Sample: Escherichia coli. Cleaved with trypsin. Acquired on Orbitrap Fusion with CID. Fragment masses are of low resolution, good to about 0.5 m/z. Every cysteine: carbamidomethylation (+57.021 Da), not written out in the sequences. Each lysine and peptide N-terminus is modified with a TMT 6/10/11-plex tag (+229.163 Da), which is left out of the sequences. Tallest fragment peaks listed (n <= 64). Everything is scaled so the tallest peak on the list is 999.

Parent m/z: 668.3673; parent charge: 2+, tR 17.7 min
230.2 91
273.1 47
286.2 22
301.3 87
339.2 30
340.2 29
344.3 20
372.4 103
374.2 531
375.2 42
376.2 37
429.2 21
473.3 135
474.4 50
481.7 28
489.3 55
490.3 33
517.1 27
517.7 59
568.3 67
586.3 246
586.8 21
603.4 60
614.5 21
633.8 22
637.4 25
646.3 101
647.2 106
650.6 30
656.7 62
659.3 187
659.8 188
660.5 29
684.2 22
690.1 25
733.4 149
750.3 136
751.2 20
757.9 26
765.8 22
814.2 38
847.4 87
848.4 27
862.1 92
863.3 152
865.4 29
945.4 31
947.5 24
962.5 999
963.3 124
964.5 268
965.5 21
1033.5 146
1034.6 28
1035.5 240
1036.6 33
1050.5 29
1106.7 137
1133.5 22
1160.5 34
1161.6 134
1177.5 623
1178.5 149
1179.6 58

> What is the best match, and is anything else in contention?
- AATLFNDAQR	confident, 99%

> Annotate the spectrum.
962.5 [b7], 374.2 [y3], 964.5 [y8], 586.3 [b4], 1035.5 [y9], 659.3 [precursor-H2O^2], 863.3 [y7], 733.4 [b5], 1033.5 [b8], 750.3 [y6], 473.3 [b3], 1161.6 [b9], 963.3 [b7 isotope], 372.4 [b2], 301.3 [b1], 847.4 [b6], 568.3 [b4-H2O], 603.4 [y5], 489.3 [y4], 474.4 [b3 isotope], 273.1 [a1], 375.2 [y3 isotope], 1036.6 [y9 isotope], 945.4 [b7-NH3], 1034.6 [b8 isotope], 848.4 [b6 isotope], 947.5 [y8-NH3], 286.2 [y2-NH3], 965.5 [y8 isotope], 751.2 [y6 isotope], 344.3 [a2]

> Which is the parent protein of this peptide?
Aminomethyltransferase (gcvT, Q8XD32), residues 156 to 165.

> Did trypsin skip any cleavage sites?
Count: 0.